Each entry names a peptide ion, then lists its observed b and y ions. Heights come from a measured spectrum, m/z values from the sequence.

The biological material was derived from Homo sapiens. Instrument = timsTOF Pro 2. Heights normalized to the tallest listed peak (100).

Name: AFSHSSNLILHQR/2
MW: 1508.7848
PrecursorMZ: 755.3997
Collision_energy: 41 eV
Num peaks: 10
303.178 98 y2
440.236 50 y3
443.204 59 b4
530.236 74 b5
553.320 100 y4
666.405 61 y5
844.395 80 b8
893.532 63 y7
980.564 38 y8
1067.596 47 y9

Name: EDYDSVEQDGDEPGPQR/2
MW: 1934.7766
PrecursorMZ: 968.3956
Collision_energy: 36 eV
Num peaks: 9
554.305 67 y5
610.199 100 b5
683.347 50 y6
798.374 47 y7
855.396 13 y8
970.422 46 y9
1098.481 50 y10
1227.524 48 y11
1326.592 63 y12

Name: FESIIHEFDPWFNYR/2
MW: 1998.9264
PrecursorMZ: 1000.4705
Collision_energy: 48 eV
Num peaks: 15
277.118 97 b2
338.182 52 y2
364.150 87 b3
452.225 51 y3
477.234 61 b4
727.377 64 b6
785.373 54 y5
856.420 46 b7
882.426 84 y6
997.453 100 y7
1003.488 56 b8
1118.515 54 b9
1144.521 28 y8
1273.564 67 y9
1410.623 51 y10

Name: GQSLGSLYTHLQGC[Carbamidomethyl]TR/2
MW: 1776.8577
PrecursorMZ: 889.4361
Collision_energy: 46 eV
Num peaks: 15
493.219 96 y4
530.257 100 b6
621.277 84 y5
643.341 24 b7
734.361 54 y6
806.404 56 b8
871.420 28 y7
907.452 33 b9
972.468 39 y8
1044.511 40 b10
1135.531 38 y9
1285.654 24 b12
1335.647 51 y11
1342.675 25 b13
1392.669 28 y12

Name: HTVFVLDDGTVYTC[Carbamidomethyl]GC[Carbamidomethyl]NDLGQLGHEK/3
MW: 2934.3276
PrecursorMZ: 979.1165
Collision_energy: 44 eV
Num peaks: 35
413.214 47 y3
470.236 43 y4
485.251 44 b4
492.743 71 b9 2+
543.267 95 b10 2+
555.781 54 y10 2+
583.320 56 y5
584.319 26 b5
674.333 52 b12 2+
697.403 52 b6
711.378 83 y6
724.856 70 b13 2+
744.322 100 y13 2+
768.400 70 y7
794.846 30 y14 2+
812.430 30 b7
833.383 54 b15 2+
876.377 61 y15 2+
881.484 27 y8
913.398 54 b16 2+
927.457 41 b8
984.479 59 b9
996.511 46 y9
1004.946 11 y18 2+
1085.526 42 b10
1110.554 17 y10
1112.985 43 b20 2+
1184.595 25 b11
1226.049 30 y22 2+
1299.584 38 y23 2+
1327.606 22 y12
1330.597 43 b24 2+
1347.658 5 b12
1487.637 26 y13
1665.758 5 b15

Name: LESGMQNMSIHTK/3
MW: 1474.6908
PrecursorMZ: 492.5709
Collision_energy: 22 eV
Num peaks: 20
243.134 27 b2
248.160 29 y2
358.692 22 y6 2+
385.219 22 y3
387.187 6 b4
415.713 21 y7 2+
479.742 35 y8 2+
498.303 29 y4
518.228 28 b5
573.773 26 y10 2+
585.336 69 y5
617.289 100 y11 2+
646.286 21 b6
681.811 30 y12 2+
716.376 23 y6
760.329 22 b7
830.419 25 y7
891.370 22 b8
958.477 20 y8
1089.518 4 y9